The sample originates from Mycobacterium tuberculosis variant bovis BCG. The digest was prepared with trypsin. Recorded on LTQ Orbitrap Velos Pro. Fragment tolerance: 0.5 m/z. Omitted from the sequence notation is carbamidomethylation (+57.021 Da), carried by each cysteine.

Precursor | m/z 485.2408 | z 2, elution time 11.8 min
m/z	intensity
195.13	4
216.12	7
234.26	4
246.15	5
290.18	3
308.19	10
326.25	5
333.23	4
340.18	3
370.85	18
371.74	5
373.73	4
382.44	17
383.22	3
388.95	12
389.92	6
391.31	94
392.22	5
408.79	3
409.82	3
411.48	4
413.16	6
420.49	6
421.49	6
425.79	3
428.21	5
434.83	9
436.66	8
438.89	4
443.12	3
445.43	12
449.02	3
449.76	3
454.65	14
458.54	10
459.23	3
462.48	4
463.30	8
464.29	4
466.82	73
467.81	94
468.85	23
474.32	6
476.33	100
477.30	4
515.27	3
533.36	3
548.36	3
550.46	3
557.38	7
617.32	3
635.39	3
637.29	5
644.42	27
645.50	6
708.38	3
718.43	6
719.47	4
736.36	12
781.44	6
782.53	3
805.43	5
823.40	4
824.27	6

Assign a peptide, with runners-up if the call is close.
TSHSHSVSK
P(correct): 0.99

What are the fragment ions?
234.26  y2
308.19  b3-H2O
326.25  b3
333.23  y3
382.44  y7-H2O^2
391.31  y7^2
413.16  b4
434.83  y8^2
476.33  precursor-H2O^2
557.38  y5
637.29  b6
644.42  y6
645.50  y6 M+1
718.43  b7-H2O
719.47  b7-H2O M+1
736.36  b7
781.44  y7
782.53  y7 M+1
805.43  b8-H2O
823.40  b8

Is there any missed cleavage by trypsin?
No, none.

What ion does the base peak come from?
m/z 476.33 = precursor-H2O^2; the whole peptide after loss of water.

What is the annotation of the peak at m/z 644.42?
Ion: y6. m/z: 644.42. Corresponds to the last 6 residues (SHSVSK), charge 1+.

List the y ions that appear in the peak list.
y2, y3, y5, y6, y7 and y8.